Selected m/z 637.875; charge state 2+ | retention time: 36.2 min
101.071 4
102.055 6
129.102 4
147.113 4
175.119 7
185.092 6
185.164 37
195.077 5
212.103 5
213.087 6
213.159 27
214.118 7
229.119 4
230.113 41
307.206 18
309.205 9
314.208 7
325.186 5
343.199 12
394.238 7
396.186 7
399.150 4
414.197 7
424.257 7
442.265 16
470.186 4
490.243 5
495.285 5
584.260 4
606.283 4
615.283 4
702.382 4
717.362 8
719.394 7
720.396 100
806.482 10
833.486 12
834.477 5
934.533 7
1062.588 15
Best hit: VITQIPGATSPGK(+6) (very high, 99%)
PTMs: a heavy SILAC label on K13 | Cleavages seen: 7 of 12 | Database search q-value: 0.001 | Protein: G protein-regulated inducer of neurite outgrowth 1 (Gprin1, Q3UNH4) | Position in protein: 567-579
Identified fragments:
101.071 4 immonium Q
102.055 6 n/a
129.102 4 n/a
147.113 4 n/a
175.119 7 n/a
185.092 6 internal SP
185.164 37 a2
195.077 5 n/a
212.103 5 internal TQ-H2O
213.087 6 n/a
213.159 27 b2
214.118 7 n/a
229.119 4 n/a
230.113 41 internal TQ
307.206 18 y3
309.205 9 n/a
314.208 7 b3
325.186 5 internal ITQ-H2O
343.199 12 internal ITQ
394.238 7 y4
396.186 7 n/a
399.150 4 n/a
414.197 7 internal PGATS
424.257 7 b4-H2O
442.265 16 b4
470.186 4 n/a
490.243 5 n/a
495.285 5 y5
584.260 4 n/a
606.283 4 n/a
615.283 4 n/a
702.382 4 y8-H2O
717.362 8 n/a
719.394 7 n/a
720.396 100 y8
806.482 10 n/a
833.486 12 y9
834.477 5 n/a
934.533 7 n/a
1062.588 15 y11

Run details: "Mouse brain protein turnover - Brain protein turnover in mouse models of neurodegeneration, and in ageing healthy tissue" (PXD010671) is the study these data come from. Species sampled: Mus musculus. Conditions of this sample: medium: heavy lysine (13C6-lysine) diet. The enzyme used for digestion was trypsin. Instrument: Q Exactive; fragmentation: HCD.